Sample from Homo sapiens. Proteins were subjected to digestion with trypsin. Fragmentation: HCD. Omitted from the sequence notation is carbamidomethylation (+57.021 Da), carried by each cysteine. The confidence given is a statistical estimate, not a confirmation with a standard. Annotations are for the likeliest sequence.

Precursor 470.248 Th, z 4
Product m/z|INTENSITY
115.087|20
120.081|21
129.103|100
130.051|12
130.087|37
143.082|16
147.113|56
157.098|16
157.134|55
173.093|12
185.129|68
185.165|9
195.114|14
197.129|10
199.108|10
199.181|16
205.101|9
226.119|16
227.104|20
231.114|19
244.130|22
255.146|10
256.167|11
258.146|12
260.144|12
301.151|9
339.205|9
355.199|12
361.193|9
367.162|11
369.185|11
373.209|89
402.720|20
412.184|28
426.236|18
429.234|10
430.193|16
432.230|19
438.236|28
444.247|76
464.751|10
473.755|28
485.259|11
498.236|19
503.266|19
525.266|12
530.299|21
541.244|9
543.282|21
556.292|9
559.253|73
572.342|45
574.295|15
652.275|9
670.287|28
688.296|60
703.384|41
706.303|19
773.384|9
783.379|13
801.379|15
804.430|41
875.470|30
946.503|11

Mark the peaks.
147.11 (y1 +K); 373.21 (y3 +PE); 444.25 (y4 +A); 572.34 (y5 +K); 703.38 (y6 +M); 804.43 (y7 +T); 402.72 (y7++); 875.47 (y8 +A); 438.24 (y8++); 946.50 (y9 +A); 473.76 (y9++); 530.30 (y10++ +L); 706.30 (b6); 129.10 (y1-H2O); 130.09 (y1-NH3); 258.15 (y2-H2O); 355.20 (y3-H2O); 426.24 (y4-H2O); 429.23 (y8-H2O++); 464.75 (y9-H2O++); 559.25 (b5-H2O); 688.30 (b6-H2O); 801.38 (b7-H2O); 115.09 (int AA-CO); 143.08 (int AA); 157.13 (int LA-CO); 173.09 (int AT); 185.13 (int LA); 199.11 (int PE-CO); 226.12 (int AAT-H2O); 227.10 (int PE); 244.13 (int AAT); 256.17 (int LAA); 260.14 (int MK); 301.15 (int KGD); 361.19 (int TMK); 430.19 (int KGDE); 432.23 (int ATMK); 120.08 (immonium F)

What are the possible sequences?
EFKGDEILAATMKAPEK
How sure: high
Other possibilities: none

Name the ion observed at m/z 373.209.
m/z 373.209 is labelled y3, which refers to the last 3 residues (PEK), charge 1+.

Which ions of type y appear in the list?
y1, y3, y4, y5, y6, y7, y8, y9 and y10.

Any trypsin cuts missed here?
It contains 2, located after K3 and K13.